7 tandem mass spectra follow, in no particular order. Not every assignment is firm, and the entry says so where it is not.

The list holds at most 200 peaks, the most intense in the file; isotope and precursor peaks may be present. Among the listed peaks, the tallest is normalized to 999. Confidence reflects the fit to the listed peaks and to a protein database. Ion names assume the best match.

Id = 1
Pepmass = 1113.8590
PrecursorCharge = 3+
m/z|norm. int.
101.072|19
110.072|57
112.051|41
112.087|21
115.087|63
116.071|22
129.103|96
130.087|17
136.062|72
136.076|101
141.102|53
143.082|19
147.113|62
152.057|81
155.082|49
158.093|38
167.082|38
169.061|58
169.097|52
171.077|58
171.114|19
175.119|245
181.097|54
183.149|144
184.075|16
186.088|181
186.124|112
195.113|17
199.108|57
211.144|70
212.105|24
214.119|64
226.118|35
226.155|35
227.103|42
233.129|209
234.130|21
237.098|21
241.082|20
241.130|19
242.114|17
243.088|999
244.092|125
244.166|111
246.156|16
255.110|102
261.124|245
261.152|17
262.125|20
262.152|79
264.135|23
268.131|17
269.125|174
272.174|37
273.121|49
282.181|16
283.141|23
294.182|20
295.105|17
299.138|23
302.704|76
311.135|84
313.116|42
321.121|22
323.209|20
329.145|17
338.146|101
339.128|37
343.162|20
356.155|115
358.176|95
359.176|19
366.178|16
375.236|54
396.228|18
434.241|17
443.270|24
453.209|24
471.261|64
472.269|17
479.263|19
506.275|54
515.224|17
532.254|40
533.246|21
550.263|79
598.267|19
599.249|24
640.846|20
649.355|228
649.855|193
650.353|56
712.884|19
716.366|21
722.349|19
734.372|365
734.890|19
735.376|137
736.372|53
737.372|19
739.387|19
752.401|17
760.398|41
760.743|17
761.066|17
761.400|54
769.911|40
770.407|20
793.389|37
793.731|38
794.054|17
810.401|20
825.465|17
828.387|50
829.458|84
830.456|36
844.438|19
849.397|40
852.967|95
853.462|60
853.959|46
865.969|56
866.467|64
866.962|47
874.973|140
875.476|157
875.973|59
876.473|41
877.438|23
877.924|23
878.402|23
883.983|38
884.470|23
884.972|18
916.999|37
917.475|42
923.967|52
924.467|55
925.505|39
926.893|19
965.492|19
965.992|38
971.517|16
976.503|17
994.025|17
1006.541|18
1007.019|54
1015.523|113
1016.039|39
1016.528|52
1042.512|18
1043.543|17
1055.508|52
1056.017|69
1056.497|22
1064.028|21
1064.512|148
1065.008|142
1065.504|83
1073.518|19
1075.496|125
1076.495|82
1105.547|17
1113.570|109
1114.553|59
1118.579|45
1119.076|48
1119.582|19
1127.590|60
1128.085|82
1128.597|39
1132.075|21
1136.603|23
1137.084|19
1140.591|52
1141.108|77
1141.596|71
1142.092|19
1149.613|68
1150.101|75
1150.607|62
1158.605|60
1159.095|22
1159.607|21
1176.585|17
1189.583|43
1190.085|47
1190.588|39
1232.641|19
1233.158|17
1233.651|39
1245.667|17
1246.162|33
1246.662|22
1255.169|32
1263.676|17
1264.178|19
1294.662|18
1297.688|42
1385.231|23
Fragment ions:
y1 +R 175.12
y2 +A 246.16
y4 +TS 434.24
y8 829.46
y12 1297.69
y12++ 649.36
y17++ 923.97
b2 +AN 186.09
b3 +S 273.12
y12-NH3++ 640.85
y15-H3PO4++ 769.91
y17-H3PO4++ 874.97
y18-H3PO4++ 925.51
y18-H2O++ 965.49
y23-H3PO4++ 1158.61
y25-H3PO4++ 1263.68
b2-NH3 169.06
b3-H2O 255.11
b4-H3PO4 356.16
b5-H3PO4 453.21
a2 158.09
int PGN 269.13
int PLA 282.18
int PYP 358.18
int PGNP 366.18
int PLAN 396.23
int PYPL 471.26
int PLPGN 479.26
immonium R-NH3 112.09
immonium Y 136.08
int PYP isotope 359.18
int PYPL isotope 472.27
y12++ isotope 649.86
y12++ 2nd isotope 650.35
y15-H3PO4++ isotope 770.41
y8 isotope 830.46
y17-H3PO4++ isotope 875.48
y17-H3PO4++ 2nd isotope 875.97
y17-H3PO4++ 3rd isotope 876.47
y17++ isotope 924.47
y18-H2O++ isotope 965.99
y25-H3PO4++ isotope 1264.18
Possible identities:
1) ANST[+79.9663]PYPLPGNPTTPLATS[+79.9663]PNTRPLANTSAR picked at isotope +2, possible
2) ANSTPY[+79.9663]PLPGNPTTPLATS[+79.9663]PNTRPLANTSAR picked at isotope +2, unlikely
3) ANST[+79.9663]PYPLPGNPTTPLAT[+79.9663]SPNTRPLANTSAR picked at isotope +2, unlikely

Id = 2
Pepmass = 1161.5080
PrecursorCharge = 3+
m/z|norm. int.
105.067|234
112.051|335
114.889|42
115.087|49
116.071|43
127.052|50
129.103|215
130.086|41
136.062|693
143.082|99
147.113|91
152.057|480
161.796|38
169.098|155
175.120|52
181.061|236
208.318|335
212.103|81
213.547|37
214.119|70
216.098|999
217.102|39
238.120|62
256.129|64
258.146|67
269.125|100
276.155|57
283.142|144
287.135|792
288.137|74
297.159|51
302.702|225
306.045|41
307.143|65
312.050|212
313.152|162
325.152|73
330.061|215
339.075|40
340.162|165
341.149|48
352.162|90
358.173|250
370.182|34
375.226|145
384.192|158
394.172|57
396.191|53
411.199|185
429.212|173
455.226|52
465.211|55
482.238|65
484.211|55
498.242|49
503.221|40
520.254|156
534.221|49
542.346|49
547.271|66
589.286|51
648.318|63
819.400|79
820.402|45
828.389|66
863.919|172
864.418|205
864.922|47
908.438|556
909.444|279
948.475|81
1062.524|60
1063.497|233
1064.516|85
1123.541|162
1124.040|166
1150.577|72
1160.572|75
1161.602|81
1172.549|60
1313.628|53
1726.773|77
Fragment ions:
y1 +K 147.11
y2 +E 276.16
y3 +V 375.23
y5 +GD 547.27
y6 +T 648.32
y8 +PY 908.44
y10 +NK 1150.58
y11 +Y 1313.63
y16++ 863.92
b2 +SQ 216.10
b3 +A 287.14
b4 +A 358.17
b5 +A 429.21
y1-H2O 129.10
y1-NH3 130.09
y2-H2O 258.15
y22-H3PO4++ 1123.54
b3-H2O 269.13
b4-H2O 340.16
b4-NH3 341.15
b5-H2O 411.20
b6-H2O 482.24
int AA-CO 115.09
int AA 143.08
int PA 169.10
int PN 212.10
int AAA 214.12
int PAS-H2O 238.12
int PAS 256.13
int APN 283.14
int PYTGD 534.22
b2 isotope 217.10
b3 isotope 288.14
y16++ isotope 864.42
y16++ 2nd isotope 864.92
y8 isotope 909.44
y22-H3PO4++ isotope 1124.04
Possible identities:
1) SQAAAASGASS[+79.9663]PAPNAS[+79.9663]PAPASSAYNKPYTGDVEK picked at isotope +2, possible
2) SQAAAASGAS[+79.9663]SPAPNAS[+79.9663]PAPASSAYNKPYTGDVEK picked at isotope +2, unlikely
3) SQAAAAS[+79.9663]GASSPAPNAS[+79.9663]PAPASSAYNKPYTGDVEK picked at isotope +2, unlikely

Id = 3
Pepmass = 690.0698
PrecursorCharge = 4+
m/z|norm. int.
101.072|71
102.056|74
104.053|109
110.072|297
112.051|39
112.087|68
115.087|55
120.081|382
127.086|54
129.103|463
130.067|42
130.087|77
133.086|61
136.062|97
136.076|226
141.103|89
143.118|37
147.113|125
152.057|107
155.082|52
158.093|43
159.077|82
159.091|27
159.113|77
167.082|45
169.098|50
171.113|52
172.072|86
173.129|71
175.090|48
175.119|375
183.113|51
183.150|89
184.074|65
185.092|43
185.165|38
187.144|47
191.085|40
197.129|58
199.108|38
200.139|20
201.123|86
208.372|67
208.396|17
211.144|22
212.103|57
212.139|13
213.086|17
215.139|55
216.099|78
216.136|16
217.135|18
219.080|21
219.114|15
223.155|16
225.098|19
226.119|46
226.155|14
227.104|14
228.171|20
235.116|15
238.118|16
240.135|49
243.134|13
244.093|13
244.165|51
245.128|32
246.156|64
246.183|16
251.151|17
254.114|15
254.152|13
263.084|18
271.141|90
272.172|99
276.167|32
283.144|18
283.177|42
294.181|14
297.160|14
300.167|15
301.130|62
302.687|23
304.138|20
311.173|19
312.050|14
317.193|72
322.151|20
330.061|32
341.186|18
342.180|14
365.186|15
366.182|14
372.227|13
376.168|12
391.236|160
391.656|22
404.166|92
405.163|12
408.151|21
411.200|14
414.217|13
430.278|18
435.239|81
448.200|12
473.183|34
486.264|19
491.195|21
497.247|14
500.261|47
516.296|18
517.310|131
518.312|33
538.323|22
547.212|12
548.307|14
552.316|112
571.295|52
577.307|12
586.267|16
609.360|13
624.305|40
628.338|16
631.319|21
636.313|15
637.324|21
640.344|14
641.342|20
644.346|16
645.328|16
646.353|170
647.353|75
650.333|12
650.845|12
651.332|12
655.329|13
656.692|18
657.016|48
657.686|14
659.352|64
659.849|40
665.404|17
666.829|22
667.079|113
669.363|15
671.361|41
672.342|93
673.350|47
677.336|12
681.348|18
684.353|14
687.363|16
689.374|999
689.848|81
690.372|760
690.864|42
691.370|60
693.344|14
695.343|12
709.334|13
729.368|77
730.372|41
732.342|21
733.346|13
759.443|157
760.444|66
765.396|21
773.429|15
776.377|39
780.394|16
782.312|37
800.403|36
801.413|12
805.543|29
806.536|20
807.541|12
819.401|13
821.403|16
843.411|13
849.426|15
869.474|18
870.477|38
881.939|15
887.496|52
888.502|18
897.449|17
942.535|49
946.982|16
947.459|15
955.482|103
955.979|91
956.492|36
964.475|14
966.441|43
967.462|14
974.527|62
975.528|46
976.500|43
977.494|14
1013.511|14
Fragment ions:
y1 +R 175.12
y2 +T 276.17
y4 +SH 500.26
y5 +A 571.30
y6 +T 672.34
y7 +G 729.37
y7++ 365.19
y8 +A 800.40
y9 +P 897.45
b2 +M[+15.9949]A 219.08
y1-NH3 158.09
y18-H3PO4++ 955.48
b2-CH4SO 155.08
a2 191.09
int PAG 226.12
int ADG 244.09
immonium E 102.06
immonium M 104.05
immonium H 110.07
immonium R-NH3 112.09
immonium Y 136.08
y6 isotope 673.35
y7 isotope 730.37
y8 isotope 801.41
y18-H3PO4++ isotope 955.98
Possible identities:
1) M[+15.9949]ADGMVKPTYERPSLS[+79.9663]PAGTASHTR picked at isotope +1, possible
2) M[+15.9949]ADGMVKPT[+79.9663]YERPSLSPAGTASHTR picked at isotope +1, unlikely
3) M[+15.9949]ADGMVKPTYERPS[+79.9663]LSPAGTASHTR picked at isotope +1, unlikely
4) M[+15.9949]ADGMVKPTY[+79.9663]ERPSLSPAGTASHTR picked at isotope +1, unlikely

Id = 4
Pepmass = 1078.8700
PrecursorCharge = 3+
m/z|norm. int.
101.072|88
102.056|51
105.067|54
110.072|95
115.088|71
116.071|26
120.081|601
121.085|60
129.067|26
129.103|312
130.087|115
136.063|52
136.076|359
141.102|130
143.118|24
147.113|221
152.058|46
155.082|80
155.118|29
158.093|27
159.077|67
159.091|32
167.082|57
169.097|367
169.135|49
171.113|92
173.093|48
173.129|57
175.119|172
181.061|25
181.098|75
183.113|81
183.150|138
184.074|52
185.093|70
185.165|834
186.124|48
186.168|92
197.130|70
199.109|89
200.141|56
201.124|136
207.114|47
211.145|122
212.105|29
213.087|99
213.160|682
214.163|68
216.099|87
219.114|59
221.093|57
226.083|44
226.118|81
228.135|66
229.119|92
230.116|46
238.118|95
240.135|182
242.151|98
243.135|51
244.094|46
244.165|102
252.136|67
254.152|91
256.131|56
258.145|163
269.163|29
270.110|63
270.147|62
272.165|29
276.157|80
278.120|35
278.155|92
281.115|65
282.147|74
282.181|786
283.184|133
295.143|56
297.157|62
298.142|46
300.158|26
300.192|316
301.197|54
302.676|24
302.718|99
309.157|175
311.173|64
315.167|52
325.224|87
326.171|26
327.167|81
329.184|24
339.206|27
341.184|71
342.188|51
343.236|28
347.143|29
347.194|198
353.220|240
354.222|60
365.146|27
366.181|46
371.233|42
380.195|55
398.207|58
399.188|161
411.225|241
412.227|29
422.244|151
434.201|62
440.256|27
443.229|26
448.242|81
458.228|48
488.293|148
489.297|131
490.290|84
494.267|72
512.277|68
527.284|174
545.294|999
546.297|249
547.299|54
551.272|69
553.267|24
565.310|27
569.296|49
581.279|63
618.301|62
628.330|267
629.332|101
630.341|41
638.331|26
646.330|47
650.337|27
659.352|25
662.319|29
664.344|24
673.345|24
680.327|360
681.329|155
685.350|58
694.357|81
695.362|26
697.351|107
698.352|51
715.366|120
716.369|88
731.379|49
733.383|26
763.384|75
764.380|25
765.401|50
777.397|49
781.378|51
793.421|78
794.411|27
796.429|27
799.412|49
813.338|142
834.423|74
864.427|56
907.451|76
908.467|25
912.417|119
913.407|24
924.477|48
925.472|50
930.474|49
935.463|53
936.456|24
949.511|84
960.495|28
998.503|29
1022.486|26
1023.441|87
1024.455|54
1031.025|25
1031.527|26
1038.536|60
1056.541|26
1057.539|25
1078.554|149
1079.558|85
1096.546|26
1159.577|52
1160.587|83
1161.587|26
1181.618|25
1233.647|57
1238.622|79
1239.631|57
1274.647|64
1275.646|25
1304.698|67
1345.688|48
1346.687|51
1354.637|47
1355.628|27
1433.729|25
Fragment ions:
y1 +K 147.11
y2 +E 276.16
y3 +A 347.19
y4 +T 448.24
y5 +P 545.29
y7 +ST[+79.9663] 813.34
y8 +V 912.42
y13 1354.64
b2 +VL 213.16
b3 +S 300.19
b4 +A 371.23
y1-H2O 129.10
y1-NH3 130.09
y2-H2O 258.15
y3-H2O 329.18
y5-H2O 527.28
y6-H3PO4 628.33
y7-H3PO4 715.37
y9-NH3 1023.44
b3-H2O 282.18
b4-H2O 353.22
a2 185.17
a4 343.24
int AP-CO 141.10
int GP 155.08
int SA 159.08
int AP 169.10
int PT-CO 171.11
int TA 173.09
int LS-CO 173.13
int PT-H2O 181.10
int LS-H2O 183.11
int PD-CO 185.09
int PT 199.11
int QV-CO 200.14
int LS 201.12
int PD 213.09
int FA 219.11
int YG 221.09
int QV 228.14
int SAP-H2O 238.12
int APA 240.14
int LQ 242.15
int LE 243.14
int PTA-H2O 252.14
int SAP 256.13
int GPD 270.11
int PTA 270.15
int FF 295.14
int QVS-H2O 297.16
int QVS 315.17
int SAPA 327.17
int PDK 341.18
int YGGS 365.15
int FFA 366.18
int GPDK 398.21
int PTAE 399.19
int PALE 411.23
int PALETG 569.30
immonium Q 101.07
immonium E 102.06
immonium F 120.08
immonium Y 136.08
immonium F isotope 121.09
a2 isotope 186.17
b2 isotope 214.16
b3-H2O isotope 283.18
b3 isotope 301.20
b4-H2O isotope 354.22
int PALE isotope 412.23
y5 isotope 546.30
y5 2nd isotope 547.30
y6-H3PO4 isotope 629.33
y6-H3PO4 2nd isotope 630.34
y7-H3PO4 isotope 716.37
Possible identities:
1) VLSAPALETGPDKFFAAYGGSLQVST[+79.9663]PTAEK picked at isotope +2, likely
2) VLSAPALETGPDKFFAAYGGSLQVS[+79.9663]TPTAEK picked at isotope +2, unlikely

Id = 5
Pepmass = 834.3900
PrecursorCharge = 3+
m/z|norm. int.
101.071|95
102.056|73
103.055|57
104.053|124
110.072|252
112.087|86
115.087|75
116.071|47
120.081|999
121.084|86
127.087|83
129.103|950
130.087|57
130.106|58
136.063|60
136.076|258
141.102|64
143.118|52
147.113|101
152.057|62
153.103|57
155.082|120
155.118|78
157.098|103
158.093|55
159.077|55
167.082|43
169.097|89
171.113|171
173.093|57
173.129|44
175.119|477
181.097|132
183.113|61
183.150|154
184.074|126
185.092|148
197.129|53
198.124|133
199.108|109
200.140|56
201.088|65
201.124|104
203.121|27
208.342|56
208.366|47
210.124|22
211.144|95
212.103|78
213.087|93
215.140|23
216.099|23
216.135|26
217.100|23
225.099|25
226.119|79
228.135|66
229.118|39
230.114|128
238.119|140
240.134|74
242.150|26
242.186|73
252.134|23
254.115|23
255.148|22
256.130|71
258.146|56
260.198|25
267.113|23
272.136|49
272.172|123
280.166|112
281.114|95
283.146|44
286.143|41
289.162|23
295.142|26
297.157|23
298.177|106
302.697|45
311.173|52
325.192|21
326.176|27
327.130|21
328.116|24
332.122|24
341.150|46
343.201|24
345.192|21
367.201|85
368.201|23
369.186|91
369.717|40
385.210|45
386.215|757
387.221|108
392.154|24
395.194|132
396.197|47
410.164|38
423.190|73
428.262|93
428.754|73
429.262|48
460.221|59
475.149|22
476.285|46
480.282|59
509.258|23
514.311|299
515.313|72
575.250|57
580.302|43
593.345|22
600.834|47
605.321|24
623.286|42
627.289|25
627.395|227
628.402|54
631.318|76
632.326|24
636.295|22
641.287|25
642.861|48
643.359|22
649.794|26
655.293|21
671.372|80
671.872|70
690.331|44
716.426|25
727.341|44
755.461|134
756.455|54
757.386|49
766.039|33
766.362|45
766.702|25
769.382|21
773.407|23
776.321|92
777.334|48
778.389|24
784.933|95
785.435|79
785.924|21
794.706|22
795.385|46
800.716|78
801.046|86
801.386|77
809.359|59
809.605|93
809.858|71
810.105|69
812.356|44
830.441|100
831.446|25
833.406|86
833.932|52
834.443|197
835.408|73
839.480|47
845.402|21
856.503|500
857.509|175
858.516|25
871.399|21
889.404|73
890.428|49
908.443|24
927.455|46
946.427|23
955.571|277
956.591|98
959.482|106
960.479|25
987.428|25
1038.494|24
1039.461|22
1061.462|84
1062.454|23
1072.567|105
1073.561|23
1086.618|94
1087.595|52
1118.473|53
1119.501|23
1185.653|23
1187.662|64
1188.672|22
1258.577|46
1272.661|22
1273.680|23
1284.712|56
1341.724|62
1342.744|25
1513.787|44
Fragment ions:
y1 +R 175.12
y2 +N 289.16
y3 +P 386.22
y4 +K 514.31
y5 +L 627.40
y6 +Q 755.46
y7 +T 856.50
y7++ 428.75
y8 +V 955.57
y9 +M 1086.62
y10 +T 1187.66
y11 +P 1284.71
y11++ 642.86
y12 +G 1341.72
y12++ 671.37
y14 +GD 1513.79
y14++ 757.39
y1-NH3 158.09
y2-NH3 272.14
y3-NH3 369.19
y6-NH3++ 369.72
y7-NH3 839.48
b2-H3PO4 198.12
b3-H3PO4 345.19
b3-H2O++ 213.09
b4-H3PO4 460.22
b5-H3PO4 575.25
b7-H3PO4 776.32
b8-H3PO4 889.40
b9-H3PO4 946.43
b10-H3PO4 1061.46
b11-H3PO4 1118.47
int GP-CO 127.09
int LG-CO 143.12
int GP 155.08
int LG 171.11
int VT-CO 173.13
int PT-H2O 181.10
int VT-H2O 183.11
int PT 199.11
int NL-CO 200.14
int VT 201.12
int PN 212.10
int NL 228.14
int TQ 230.11
int GPT-H2O 238.12
int QL 242.15
int LK 242.19
int GPT 256.13
int LGD 286.14
int GDGP 327.13
int TQL 343.20
immonium Q 101.07
immonium M 104.05
immonium R-NH3 112.09
immonium F 120.08
immonium F isotope 121.08
y3 isotope 387.22
y4 isotope 515.31
y5 isotope 628.40
y11++ isotope 643.36
y12++ isotope 671.87
y7 isotope 857.51
y7 2nd isotope 858.52
y10 isotope 1188.67
Possible identities:
1) KS[+79.9663]FDDSNLGDGPTMVTQLKPNR picked at isotope +1, likely
2) KSFDDS[+79.9663]NLGDGPTMVTQLKPNR picked at isotope +1, unlikely

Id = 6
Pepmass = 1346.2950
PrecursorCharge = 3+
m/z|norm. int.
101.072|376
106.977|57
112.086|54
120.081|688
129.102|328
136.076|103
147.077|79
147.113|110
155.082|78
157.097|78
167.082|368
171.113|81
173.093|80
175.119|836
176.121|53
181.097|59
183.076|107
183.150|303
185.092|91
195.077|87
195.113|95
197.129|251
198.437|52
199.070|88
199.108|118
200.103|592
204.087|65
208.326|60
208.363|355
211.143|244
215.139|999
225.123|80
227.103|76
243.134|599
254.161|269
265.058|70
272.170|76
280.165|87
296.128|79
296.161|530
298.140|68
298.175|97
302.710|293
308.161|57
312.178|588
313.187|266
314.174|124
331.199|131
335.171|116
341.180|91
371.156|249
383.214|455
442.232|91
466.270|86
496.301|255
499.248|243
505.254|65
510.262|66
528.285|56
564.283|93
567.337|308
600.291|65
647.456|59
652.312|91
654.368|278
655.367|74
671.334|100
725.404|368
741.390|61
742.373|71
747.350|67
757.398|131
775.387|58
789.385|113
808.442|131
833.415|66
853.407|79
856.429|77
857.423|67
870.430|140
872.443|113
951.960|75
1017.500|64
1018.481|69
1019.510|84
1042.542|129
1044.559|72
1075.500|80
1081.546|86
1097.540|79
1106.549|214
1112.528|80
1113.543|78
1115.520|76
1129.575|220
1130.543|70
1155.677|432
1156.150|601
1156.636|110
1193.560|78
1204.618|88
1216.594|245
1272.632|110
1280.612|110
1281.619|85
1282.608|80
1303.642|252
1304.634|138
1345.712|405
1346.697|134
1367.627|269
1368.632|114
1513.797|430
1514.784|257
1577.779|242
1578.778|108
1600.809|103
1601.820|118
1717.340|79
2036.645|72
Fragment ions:
y1 +R 175.12
y2 +H 312.18
y3 +A 383.21
y4 +L 496.30
y5 +A 567.34
y6 +S 654.37
y7 +A 725.40
y8 +M[+15.9949] 872.44
y9 +F 1019.51
y9++ 510.26
y10 +S 1106.55
y11 +S 1193.56
y12 +S 1280.61
y13 +S 1367.63
y15 +PI 1577.78
y15++ 789.39
b2 +EI 243.13
b3 +A 314.17
b4 +Q 442.23
y8-CH4SO 808.44
y10-CH4SO 1042.54
y11-CH4SO 1129.58
y13-CH4SO 1303.64
y16-CH4SO 1600.81
b2-H2O 225.12
b3-H2O 296.16
a2 215.14
int SPI-H2O 280.17
int SPI 298.18
int IAQ 313.19
int PTGD 371.16
int PTGDK 499.25
immonium Q 101.07
immonium R-NH3 112.09
immonium F 120.08
y1 isotope 176.12
y6 isotope 655.37
y12 isotope 1281.62
y13-CH4SO isotope 1304.63
y13 isotope 1368.63
y15 isotope 1578.78
y16-CH4SO isotope 1601.82
Possible identities:
1) EIAQPTGDKT[+79.9663]AAQFSVSPSTFQSPISSSSFM[+15.9949]ASALAHR picked at isotope +1, unlikely
2) EIAQPT[+79.9663]GDKTAAQFSVSPSTFQSPISSSSFM[+15.9949]ASALAHR picked at isotope +1, unlikely
3) EIAQPTGDKTAAQFSVSPSTFQS[+79.9663]PISSSSFM[+15.9949]ASALAHR picked at isotope +1, unlikely
4) EIAQPTGDKTAAQFSVS[+79.9663]PSTFQSPISSSSFM[+15.9949]ASALAHR picked at isotope +1, unlikely

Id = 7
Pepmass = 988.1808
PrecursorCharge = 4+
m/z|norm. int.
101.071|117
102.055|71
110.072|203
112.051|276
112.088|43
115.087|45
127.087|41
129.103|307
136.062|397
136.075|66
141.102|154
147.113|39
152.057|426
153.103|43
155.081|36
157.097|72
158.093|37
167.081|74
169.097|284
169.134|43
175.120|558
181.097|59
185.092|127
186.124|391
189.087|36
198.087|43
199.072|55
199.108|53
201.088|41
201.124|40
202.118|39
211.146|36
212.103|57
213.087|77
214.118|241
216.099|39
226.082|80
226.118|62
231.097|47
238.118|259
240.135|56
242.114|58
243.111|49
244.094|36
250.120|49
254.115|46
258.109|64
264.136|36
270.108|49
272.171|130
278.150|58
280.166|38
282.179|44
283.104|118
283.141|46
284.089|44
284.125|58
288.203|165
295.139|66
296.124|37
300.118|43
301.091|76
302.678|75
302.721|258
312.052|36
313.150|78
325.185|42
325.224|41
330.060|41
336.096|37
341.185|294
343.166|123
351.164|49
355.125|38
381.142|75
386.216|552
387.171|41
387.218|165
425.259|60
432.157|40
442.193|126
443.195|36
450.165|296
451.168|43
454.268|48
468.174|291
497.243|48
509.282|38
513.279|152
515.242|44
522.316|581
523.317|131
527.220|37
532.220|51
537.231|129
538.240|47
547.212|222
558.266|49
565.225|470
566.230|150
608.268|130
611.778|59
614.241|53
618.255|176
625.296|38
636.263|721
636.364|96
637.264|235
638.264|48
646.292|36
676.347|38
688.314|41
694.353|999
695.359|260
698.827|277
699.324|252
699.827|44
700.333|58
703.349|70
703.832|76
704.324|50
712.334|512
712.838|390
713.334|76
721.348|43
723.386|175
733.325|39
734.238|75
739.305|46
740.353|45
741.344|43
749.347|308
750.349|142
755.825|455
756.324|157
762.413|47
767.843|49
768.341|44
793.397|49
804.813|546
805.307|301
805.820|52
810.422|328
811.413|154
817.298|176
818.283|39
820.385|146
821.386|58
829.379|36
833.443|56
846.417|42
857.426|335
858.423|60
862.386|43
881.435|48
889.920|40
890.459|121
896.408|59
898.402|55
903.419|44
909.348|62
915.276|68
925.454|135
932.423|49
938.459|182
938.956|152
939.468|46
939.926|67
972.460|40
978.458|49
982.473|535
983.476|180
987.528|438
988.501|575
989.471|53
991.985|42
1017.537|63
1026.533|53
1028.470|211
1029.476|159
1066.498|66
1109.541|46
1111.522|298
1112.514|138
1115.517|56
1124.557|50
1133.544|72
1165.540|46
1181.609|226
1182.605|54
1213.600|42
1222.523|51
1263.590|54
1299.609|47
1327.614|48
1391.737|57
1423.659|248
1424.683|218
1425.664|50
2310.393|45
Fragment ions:
y1 +R 175.12
y2 +L 288.20
y4 +C[+57.0215]C[+57.0215] 608.27
y8 978.46
y1-NH3 158.09
y4-NH3++ 296.12
y7-H2O 903.42
y14-NH3++ 811.41
y22-H2O++ 1263.59
b2-H3PO4 213.09
a1 102.06
immonium R-NH3 112.09
immonium Y 136.08
Possible identities:
1) ET[+79.9663]VYDMGVGSRENSSYGSFYLFTVVTGLEAC[+57.0215]C[+57.0215]LR picked at isotope +2, unlikely
2) ETVY[+79.9663]DMGVGSRENSSYGSFYLFTVVTGLEAC[+57.0215]C[+57.0215]LR picked at isotope +2, unlikely
3) ETVYDMGVGS[+79.9663]REN[+0.9840]SSYGSFYLFTVVTGLEAC[+57.0215]C[+57.0215]LR picked at isotope +1, unlikely

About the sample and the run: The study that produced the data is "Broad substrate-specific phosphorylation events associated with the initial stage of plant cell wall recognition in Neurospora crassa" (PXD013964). Species of origin: Neurospora crassa. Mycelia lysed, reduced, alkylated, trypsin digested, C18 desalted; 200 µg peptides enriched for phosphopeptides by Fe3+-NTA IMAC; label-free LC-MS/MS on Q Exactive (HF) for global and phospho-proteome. Peptides were produced with trypsin as the protease.